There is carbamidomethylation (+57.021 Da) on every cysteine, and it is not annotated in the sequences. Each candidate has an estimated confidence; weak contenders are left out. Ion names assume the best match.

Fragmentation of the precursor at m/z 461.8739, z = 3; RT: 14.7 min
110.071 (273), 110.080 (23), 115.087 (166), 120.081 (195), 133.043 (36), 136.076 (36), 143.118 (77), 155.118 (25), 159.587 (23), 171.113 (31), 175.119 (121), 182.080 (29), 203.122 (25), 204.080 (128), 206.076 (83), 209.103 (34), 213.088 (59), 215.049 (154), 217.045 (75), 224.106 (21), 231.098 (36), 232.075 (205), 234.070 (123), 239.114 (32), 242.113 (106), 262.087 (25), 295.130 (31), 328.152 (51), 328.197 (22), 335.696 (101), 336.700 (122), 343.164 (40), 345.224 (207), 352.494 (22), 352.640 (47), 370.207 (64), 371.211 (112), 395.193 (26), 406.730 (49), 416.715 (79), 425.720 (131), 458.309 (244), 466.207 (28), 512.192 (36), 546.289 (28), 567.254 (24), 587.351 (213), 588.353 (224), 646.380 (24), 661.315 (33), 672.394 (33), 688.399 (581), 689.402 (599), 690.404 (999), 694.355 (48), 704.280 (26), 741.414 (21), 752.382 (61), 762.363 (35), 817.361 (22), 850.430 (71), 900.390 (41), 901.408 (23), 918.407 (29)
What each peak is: 182.08 y1 +Y, 466.21 y3 +HF, 567.25 y4 +T, 209.10 b2 +HA, 295.13 b5 2+ +HEN, 704.28 b6 +D, 352.64 b6 2+, 817.36 b7 +I, 918.41 b8 +T, 328.15 b3-H2O, 900.39 b8-H2O, 110.07 H immonium, 120.08 F immonium, 136.08 Y immonium
ID: HAHENDITHFY, moderate
Precursor neutral mass: 1382.600 Da

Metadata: Sample from Homo sapiens. 293FT/293T cells expressing JOSD2-HA or JOSD2-SBP (or vector); NP40/RIPA lysis; HA-bead or streptavidin pull-down; on-bead trypsin digestion; LC-MS/MS on a Q Exactive Plus. Sample details: material: cell lysate affinity pull-down. Enzymatic digestion was performed using trypsin. Acquisition details: instrument Q Exactive Plus, fragmentation HCD.